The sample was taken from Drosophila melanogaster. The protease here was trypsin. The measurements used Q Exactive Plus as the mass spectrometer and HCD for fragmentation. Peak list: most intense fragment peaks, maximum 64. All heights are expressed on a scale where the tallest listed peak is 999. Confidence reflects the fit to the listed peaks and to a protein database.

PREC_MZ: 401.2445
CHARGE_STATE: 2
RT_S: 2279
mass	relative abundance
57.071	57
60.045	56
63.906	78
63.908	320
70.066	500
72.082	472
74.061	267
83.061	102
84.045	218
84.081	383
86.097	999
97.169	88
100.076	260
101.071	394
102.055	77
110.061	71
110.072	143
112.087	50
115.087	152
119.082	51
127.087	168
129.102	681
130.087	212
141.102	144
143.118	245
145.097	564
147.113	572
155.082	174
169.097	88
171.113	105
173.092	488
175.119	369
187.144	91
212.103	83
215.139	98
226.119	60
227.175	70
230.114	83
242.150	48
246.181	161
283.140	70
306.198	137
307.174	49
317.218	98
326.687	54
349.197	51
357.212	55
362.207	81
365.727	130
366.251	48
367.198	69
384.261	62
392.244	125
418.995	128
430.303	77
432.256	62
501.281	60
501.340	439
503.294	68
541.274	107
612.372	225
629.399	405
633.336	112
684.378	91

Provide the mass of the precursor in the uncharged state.
Result 800.474 Da; calc: (m/z − 1.00728) × 2.

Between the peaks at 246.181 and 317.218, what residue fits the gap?
Taking the difference yields 71.037, in agreement with alanine (A), residue mass 71.037.

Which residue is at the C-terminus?
K = lysine.

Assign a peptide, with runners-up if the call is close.
ATQALAVK
Estimated confidence: 0.99

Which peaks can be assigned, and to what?
72.082 [imm V], 74.061 [imm T], 84.045 [imm Q-NH3], 84.081 [imm K-NH3], 86.097 [imm L/I], 101.071 [imm Q], 129.102 [y1-H2O], 130.087 [y1-NH3], 143.118 [AV-CO internal], 145.097 [a2], 147.113 [y1], 155.082 [b2-H2O], 171.113 [AV internal], 173.092 [b2], 212.103 [TQ-H2O internal], 230.114 [TQ internal], 246.181 [y2], 283.140 [b3-H2O], 317.218 [y3], 357.212 [y7-NH3^2], 365.727 [y7^2], 392.244 [p-H2O^2], 430.303 [y4], 501.340 [y5], 612.372 [y6-NH3], 629.399 [y6]

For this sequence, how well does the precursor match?
Computed m/z 401.2451, giving -1.4 ppm error.

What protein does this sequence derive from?
EG:171D11.6 protein (EG:171D11.6, O46060), residues 1291 to 1298 (not unique: other genes encoding it, 1).

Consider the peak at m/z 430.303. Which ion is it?
The ion at m/z 430.303 is y4, corresponding to the last 4 residues (LAVK), charge 1+.

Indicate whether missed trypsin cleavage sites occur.
It has none.